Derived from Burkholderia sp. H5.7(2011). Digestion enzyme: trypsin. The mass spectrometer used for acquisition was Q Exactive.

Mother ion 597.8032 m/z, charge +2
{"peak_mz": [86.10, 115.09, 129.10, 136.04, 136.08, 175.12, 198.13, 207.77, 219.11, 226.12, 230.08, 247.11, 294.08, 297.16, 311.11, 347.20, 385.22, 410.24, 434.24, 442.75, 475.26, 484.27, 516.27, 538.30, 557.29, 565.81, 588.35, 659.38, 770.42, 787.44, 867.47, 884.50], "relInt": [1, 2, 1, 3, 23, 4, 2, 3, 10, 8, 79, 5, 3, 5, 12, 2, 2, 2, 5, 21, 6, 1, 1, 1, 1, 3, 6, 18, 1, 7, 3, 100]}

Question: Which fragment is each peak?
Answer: 175.12 = y1, 347.20 = y3, 475.26 = y4, 588.35 = y5, 659.38 = y6, 787.44 = y7, 884.50 = y8, 442.75 = y8^2, 516.27 = y9^2, 311.11 = b2, 770.42 = y7-NH3, 385.22 = y7-H2O^2, 867.47 = y8-NH3, 434.24 = y8-NH3^2, 484.27 = y9-CH4SO^2, 247.11 = b2-CH4SO, 565.81 = parent-CH4SO^2, 198.13 = internal PQ-CO, 226.12 = internal PQ, 297.16 = internal PQA, 410.24 = internal PQAI, 538.30 = internal PQAIQ, 86.10 = Imm-L/I, 136.08 = Imm-Y

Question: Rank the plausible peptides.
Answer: YM(ox)PQAIQATR (confidence 99%)